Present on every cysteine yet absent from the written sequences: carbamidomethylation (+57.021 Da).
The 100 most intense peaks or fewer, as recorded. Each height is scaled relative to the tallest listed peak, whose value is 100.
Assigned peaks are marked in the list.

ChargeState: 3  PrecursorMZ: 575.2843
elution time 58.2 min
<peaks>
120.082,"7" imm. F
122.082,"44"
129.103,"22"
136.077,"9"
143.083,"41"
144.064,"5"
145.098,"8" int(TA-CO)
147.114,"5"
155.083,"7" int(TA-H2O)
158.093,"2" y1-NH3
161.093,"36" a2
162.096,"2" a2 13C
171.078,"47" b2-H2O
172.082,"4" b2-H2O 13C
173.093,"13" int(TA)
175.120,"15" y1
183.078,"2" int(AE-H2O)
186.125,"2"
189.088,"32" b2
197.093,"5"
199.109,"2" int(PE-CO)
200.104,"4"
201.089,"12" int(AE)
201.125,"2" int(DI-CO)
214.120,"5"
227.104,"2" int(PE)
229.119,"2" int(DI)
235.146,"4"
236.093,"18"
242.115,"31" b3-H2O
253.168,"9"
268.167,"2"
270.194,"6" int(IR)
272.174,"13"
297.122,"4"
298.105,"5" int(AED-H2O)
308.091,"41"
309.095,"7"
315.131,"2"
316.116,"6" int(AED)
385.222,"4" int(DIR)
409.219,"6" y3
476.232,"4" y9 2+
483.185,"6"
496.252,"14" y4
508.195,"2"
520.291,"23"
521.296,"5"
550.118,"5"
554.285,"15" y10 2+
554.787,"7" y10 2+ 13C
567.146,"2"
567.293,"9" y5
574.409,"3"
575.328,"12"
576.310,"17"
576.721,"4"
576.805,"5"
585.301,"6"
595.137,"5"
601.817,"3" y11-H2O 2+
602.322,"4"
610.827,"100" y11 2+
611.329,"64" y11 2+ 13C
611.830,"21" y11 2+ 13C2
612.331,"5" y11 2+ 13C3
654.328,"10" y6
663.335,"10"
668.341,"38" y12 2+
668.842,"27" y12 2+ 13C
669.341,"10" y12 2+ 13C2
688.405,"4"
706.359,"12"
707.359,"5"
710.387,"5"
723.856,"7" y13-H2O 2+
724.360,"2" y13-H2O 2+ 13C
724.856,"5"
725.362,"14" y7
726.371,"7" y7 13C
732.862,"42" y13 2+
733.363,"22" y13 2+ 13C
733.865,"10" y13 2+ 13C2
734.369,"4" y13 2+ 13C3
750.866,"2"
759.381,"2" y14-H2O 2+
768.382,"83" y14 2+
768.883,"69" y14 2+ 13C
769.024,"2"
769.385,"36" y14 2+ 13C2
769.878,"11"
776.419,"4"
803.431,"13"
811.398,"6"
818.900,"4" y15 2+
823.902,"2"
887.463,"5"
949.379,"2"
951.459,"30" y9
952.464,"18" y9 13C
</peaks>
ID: STAEDIRPEASASFSR, almost certain, 99%
Modified residues: none; Elemental formula: C71H114N22O28; Explained intensity: 68%; Bond coverage: 13 of 15; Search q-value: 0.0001

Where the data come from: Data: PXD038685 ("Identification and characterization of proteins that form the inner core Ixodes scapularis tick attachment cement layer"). The study covers Ixodes scapularis and Oryctolagus cuniculus. Conditions of this sample: extract: urea protein extract, trypsin digest. Enzyme used for proteolysis: trypsin. Instrument used: Q Exactive HF.